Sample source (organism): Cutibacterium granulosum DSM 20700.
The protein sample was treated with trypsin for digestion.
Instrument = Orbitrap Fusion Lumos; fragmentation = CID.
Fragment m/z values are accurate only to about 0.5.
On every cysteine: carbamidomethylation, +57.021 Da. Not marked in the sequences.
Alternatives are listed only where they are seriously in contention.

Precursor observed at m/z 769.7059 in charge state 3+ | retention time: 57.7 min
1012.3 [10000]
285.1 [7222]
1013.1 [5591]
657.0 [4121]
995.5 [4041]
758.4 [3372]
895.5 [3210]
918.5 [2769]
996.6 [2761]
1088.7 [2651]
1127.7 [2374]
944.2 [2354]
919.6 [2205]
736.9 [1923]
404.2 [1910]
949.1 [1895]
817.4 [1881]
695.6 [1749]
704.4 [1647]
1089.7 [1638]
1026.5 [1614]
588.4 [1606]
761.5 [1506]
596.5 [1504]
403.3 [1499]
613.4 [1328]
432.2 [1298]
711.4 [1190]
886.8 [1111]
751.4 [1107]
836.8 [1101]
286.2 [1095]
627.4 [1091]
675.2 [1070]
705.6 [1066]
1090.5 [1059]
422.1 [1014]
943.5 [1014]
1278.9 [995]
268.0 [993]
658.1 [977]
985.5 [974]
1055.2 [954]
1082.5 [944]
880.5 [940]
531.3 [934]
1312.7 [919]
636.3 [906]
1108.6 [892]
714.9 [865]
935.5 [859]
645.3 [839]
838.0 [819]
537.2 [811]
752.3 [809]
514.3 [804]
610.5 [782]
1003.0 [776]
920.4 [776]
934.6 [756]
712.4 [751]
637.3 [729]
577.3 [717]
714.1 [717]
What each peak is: y3 = 403.3; y5 = 704.4; y6 = 817.4; y7 = 918.5; y9 = 1088.7; y10²⁺ = 613.4; y11 = 1312.7; y11²⁺ = 657.0; y16²⁺ = 943.5; y17²⁺ = 1012.3; b2 = 285.1; b3 = 422.1; b4 = 537.2; b5 = 636.3; b7 = 880.5; b8 = 995.5; b9 = 1082.5; b10²⁺ = 610.5; b12²⁺ = 695.6; b15²⁺ = 895.5; y16-H2O²⁺ = 934.6; y17-H2O²⁺ = 1003.0; b3-H2O = 404.2; b13-H2O²⁺ = 736.9; b8 13C = 996.6; y9 13C = 1089.7
Potential peptides:
- FHHDVMLN(deam)SHGLTLWDLDR | 98%
PTMs: deamidation on N8 | Elemental formula: C103H151N29O30S | Calculated monoisotopic mass: 2306.0902 Da | Precursor error: +2.4 ppm | Bond coverage: 13 of 18 | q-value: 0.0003 | Protein's organism: Cutibacterium granulosum